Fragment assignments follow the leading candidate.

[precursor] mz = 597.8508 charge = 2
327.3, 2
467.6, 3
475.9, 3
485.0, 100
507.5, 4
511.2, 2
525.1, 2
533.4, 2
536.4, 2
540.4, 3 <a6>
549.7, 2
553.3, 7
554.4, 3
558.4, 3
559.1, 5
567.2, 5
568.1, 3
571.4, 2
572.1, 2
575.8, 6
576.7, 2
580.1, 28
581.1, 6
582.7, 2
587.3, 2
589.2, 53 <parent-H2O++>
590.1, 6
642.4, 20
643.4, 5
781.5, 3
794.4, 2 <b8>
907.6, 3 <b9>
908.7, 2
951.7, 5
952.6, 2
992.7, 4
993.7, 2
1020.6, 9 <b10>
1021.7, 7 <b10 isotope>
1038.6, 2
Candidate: VARAAVP[Oxidation]LP[Oxidation]P[Oxidation]R
Confidence in the match: 0.90
Chemical formula: C52H91N17O15; Error: -0.8 ppm; Explained intensity: 24%; Bonds covered: 3 of 10; Measured neutral mass: 1193.687 Da

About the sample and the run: The sample material stems from Homo sapiens. Conditions of this sample: strain: BT474; material: isolated integrin-associated adhesion complexes. The instrument was LTQ FT. Fragments were measured at unit resolution, so match them within 0.5 m/z.